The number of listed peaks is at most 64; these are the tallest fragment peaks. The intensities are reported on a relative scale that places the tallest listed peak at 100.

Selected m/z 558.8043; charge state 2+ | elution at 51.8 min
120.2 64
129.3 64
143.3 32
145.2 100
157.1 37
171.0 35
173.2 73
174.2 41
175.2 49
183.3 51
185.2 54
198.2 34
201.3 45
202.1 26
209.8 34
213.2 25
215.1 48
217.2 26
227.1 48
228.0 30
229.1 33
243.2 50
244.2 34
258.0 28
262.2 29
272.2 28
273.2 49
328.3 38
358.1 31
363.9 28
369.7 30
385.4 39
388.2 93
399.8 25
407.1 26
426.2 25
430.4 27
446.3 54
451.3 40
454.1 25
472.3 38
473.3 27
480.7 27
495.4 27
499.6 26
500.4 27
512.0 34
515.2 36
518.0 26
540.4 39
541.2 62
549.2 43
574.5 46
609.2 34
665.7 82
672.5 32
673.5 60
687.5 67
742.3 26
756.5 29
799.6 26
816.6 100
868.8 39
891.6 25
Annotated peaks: 145.2 [b2], 175.2 [y1], 262.2 [y2], 430.4 [b5], 446.3 [y4], 574.5 [y5], 687.5 [y6], 742.3 [b8], 799.6 [y7-NH3], 816.6 [y7]
Sequence: SGGVELQALSR - almost certain, 99%
Modified residues: none
Calculated monoisotopic mass: 1115.5935 Da
Mass error: +0.5 ppm
Bond coverage: 8 of 10
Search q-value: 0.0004
Protein: Lon protease (lon, Q9RXG4)
Position in protein: 121-131
Organism: Deinococcus radiodurans
Observed mass: 1115.594 Da

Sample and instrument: Enzyme: trypsin. The method of fragmentation was HCD. Low-resolution MS/MS; allow 0.5 m/z on fragment masses.